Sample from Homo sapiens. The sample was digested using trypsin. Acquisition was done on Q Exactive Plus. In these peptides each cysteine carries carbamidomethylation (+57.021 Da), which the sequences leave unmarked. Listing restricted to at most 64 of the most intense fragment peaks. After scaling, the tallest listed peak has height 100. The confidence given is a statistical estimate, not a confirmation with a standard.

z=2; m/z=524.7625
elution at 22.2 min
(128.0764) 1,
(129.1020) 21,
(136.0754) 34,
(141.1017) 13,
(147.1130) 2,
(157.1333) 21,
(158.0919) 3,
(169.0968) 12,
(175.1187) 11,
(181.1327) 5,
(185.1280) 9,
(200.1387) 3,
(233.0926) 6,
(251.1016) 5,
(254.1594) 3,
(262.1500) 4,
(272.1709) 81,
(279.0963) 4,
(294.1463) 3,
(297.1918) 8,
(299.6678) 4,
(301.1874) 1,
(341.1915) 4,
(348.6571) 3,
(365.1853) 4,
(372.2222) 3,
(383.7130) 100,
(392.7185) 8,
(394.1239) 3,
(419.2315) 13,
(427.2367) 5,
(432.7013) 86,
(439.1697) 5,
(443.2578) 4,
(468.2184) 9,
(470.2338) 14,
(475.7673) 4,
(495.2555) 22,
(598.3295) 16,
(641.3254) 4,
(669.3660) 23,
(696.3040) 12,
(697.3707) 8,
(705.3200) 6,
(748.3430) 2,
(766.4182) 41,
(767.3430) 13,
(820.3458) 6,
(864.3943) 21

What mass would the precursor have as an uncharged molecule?
(m/z − 1.00728) × 2 = 1047.510 Da.

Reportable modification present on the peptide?
Yes, namely phosphorylation on S7.

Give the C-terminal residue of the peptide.
R (arginine).

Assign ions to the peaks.
175.1187 -> y1, 272.1709 -> y2, 439.1697 -> y3, 696.3040 -> y5, 348.6571 -> y5^2, 767.3430 -> y6, 864.3943 -> y7, 432.7013 -> y7^2, 468.2184 -> y8^2, 185.1280 -> b2, 158.0919 -> y1-NH3, 254.1594 -> y2-H2O, 341.1915 -> y3-H3PO4, 470.2338 -> y4-H3PO4, 598.3295 -> y5-H3PO4, 299.6678 -> y5-H3PO4^2, 669.3660 -> y6-H3PO4, 766.4182 -> y7-H3PO4, 383.7130 -> y7-H3PO4^2, 419.2315 -> y8-H3PO4^2, 157.1333 -> a2, 141.1017 -> AP-CO internal, 169.0968 -> AP internal, 200.1387 -> AK internal, 297.1918 -> PAK internal

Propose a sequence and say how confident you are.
{"LAPAKES(ph)PR": 0.99}

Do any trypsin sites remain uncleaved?
1 left uncut: after K5.